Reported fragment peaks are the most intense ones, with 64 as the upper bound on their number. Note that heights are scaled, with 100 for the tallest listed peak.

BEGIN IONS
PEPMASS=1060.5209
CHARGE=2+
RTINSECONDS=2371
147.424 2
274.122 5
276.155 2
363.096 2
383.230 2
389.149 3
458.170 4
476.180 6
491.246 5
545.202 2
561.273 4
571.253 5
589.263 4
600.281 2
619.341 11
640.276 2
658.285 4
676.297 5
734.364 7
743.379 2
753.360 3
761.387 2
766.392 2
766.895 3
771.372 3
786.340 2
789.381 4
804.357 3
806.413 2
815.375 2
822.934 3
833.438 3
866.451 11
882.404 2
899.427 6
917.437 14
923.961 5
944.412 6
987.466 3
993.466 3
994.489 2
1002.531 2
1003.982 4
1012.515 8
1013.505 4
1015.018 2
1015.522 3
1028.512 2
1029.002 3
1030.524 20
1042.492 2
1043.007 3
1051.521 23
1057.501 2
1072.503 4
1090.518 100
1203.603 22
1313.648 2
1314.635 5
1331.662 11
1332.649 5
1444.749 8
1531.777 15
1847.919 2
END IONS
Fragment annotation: {"276.155": "y(2)", "491.246": "y(4)", "619.341": "y(5)", "734.364": "y(6)", "833.438": "y(7)", "993.466": "y(8)", "1090.518": "y(9)", "1203.603": "y(10)", "1331.662": "y(11)", "1444.749": "y(12)", "1531.777": "y(13)", "766.392": "y(13)²⁺", "822.934": "y(14)²⁺", "866.451": "y(15)²⁺", "923.961": "y(16)²⁺", "1003.982": "y(17)²⁺", "274.122": "b(2)", "389.149": "b(3)", "476.180": "b(4)", "589.263": "b(5)", "676.297": "b(6)", "789.381": "b(7)", "917.437": "b(8)", "1030.524": "b(9)", "987.466": "b(17)²⁺", "1072.503": "y(9)-H2O", "1313.648": "y(11)-H2O", "1314.635": "y(11)-NH3", "458.170": "b(4)-H2O", "571.253": "b(5)-H2O", "658.285": "b(6)-H2O", "771.372": "b(7)-H2O", "899.427": "b(8)-H2O", "1012.515": "b(9)-H2O", "1013.505": "b(9)-NH3", "561.273": "a(5)", "761.387": "a(7)", "1002.531": "a(9)", "1051.521": "parent-H2O²⁺", "363.096": "C(cam)DS internal", "600.281": "PC(cam)VDK internal", "766.895": "y(13)²⁺+i"}
Proposed sequence: LC(cam)DSLSLQIPC(cam)VDKSQEK
Conf.: 0.99
Elemental formula: C88H150N24O32S2 | Calculated monoisotopic mass: 2119.0289 Da | Neutral mass: 2119.027 Da | Order taken from the database: S15-Q16

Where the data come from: Sample conditions: run type: standard. The technique used to fragment the peptides was HCD. These are synthetic peptides, not a digest.